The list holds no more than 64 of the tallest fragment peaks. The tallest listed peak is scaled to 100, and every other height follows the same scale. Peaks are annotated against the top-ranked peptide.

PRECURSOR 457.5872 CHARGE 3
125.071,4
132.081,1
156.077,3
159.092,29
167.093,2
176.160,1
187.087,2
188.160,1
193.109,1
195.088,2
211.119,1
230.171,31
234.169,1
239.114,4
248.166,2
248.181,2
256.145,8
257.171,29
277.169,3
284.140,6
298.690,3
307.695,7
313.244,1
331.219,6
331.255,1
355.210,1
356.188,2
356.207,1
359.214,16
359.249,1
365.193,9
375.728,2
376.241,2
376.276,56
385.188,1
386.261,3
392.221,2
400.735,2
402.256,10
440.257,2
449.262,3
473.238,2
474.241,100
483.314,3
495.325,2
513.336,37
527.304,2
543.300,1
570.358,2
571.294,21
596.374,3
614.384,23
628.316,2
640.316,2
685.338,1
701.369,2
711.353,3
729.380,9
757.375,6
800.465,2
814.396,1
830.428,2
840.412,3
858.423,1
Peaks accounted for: 376.28: y_1 +K(tmt); 513.34: y_2 +H; 257.17: y_2(2+); 614.38: y_3 +T; 307.70: y_3(2+); 800.47: y_4 +W; 400.74: y_4(2+); 449.26: y_5(2+) +P; 359.21: b_1 +(tmt)-E; 474.24: b_2 +D; 571.29: b_3 +P; 757.38: b_4 +W; 858.42: b_5 +T; 359.25: y_1-17; 495.33: y_2-18; 596.37: y_3-18; 298.69: y_3-18(2+); 392.22: y_4-17(2+); 440.26: y_5-18(2+); 840.41: b_5-18; 331.22: a_1; 543.30: a_3; 729.38: a_4; 830.43: a_5; 211.12: internal TH-28; 239.11: internal TH; 256.15: internal PW-28; 284.14: internal PW; 385.19: internal PWT; 159.09: Imm-W; 230.17: tag ion
What it could be:
#1 (tmt)-EDPWTHK(tmt): 99%
Modifications: a TMT 6/10/11-plex tag on the N-terminus and a TMT 6/10/11-plex tag on K7; Elemental formula: C57[13C]8H97N13[15N]2O17; Error: +0.1 ppm; Cleavages seen: 6 of 6; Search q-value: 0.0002

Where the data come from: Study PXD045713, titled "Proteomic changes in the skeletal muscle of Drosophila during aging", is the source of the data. The sample originates from Drosophila melanogaster. Sample details: run type: fraction series; strain: w1118; material: thorax (skeletal muscle), male; mixed conditions: age 1 week and 8 weeks; fraction: 11. For digestion, trypsin was used. Instrument: Orbitrap Fusion (fragmentation by HCD).